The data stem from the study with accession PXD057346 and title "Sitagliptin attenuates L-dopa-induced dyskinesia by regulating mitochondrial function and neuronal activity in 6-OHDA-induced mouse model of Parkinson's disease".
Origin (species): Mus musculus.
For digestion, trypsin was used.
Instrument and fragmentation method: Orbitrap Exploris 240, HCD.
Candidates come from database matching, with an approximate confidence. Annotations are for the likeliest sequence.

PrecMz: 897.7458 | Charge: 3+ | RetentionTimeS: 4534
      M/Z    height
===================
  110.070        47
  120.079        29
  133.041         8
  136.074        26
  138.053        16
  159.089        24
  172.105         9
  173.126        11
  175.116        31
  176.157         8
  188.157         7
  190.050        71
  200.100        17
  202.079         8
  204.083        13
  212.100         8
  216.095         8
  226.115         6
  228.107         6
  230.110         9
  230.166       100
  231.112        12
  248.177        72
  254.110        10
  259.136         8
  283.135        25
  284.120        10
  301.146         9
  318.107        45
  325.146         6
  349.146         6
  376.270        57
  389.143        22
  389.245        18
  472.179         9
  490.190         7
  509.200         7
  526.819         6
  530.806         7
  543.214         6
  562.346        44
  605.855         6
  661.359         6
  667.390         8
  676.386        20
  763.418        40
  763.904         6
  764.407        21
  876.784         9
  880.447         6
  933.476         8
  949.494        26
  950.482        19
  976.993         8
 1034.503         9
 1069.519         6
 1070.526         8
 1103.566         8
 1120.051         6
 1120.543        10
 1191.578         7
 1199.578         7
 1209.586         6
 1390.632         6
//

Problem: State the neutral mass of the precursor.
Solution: 2690.216 Da, obtained as 3 × (m/z − 1.00728).

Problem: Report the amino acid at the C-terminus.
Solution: K, lysine.

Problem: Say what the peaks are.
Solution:
y1: 376.270
y2: 562.346
y3: 676.386
y4: 763.418
y5: 949.494
b1: 190.050
b2: 318.107
b3: 389.143
b4: 490.190
b2-CH4SO: 254.110
b3-CH4SO: 325.146
b4-H2O: 472.179
b5-H2O: 543.214
int(QAT-H2O): 283.135
int(QAT): 301.146
int(DSTK(+229.16)): 661.359
immonium C(cam): 133.041
immonium W: 159.089
cleaved tag: 230.166

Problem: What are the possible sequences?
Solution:
#1 (+42.01)-M(+15.99)QATADSTK(+229.16)M(+15.99)DC(+57.02)VWSNWK(+229.16) [very strong, 99%]

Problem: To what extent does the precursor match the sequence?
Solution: The theoretical m/z is 897.7588, which gives an error of -14.4 ppm.

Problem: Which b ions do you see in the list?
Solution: b1, b2, b3 and b4.